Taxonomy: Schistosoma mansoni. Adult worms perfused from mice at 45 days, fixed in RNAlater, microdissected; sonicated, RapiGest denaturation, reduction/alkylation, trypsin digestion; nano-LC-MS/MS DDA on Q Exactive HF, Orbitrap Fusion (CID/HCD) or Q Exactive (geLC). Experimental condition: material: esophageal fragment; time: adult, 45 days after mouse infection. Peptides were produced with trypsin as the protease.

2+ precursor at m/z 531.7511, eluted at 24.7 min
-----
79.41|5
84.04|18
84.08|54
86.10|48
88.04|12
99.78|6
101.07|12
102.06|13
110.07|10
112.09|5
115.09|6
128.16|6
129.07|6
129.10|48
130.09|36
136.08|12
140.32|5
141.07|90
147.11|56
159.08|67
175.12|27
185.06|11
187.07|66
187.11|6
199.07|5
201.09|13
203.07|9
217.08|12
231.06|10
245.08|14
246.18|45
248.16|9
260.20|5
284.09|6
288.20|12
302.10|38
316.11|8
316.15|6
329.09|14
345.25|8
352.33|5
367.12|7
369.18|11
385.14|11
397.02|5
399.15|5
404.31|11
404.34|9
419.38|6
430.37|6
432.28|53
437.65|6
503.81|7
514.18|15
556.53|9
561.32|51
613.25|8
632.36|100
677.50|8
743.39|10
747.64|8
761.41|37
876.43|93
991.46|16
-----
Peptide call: ADDEAESVVK (99%)
Calculated monoisotopic mass: 1061.4877 Da
Explained intensity: 68%
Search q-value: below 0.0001
Protein: Paramyosin (A0A3Q0KEE5)
Protein's organism: Schistosoma mansoni
Neutral mass: 1061.488 Da
Ions assigned: {"84.04": "imm(E-H2O)", "84.08": "imm(K-NH3)", "88.04": "imm(D)", "102.06": "imm(E)", "129.10": "y1-H2O", "130.09": "y1-NH3", "147.11": "y1", "159.08": "a2", "187.07": "b2", "187.11": "int SV", "199.07": "int ES-H2O", "201.09": "int EA", "203.07": "int DD-CO", "217.08": "int ES", "231.06": "int DD", "245.08": "int DE", "246.18": "y2", "284.09": "b3-H2O", "302.10": "b3", "316.11": "int DEA", "345.25": "y3", "432.28": "y4", "561.32": "y5", "632.36": "y6", "743.39": "y7-H2O", "761.41": "y7", "876.43": "y8", "991.46": "y9"}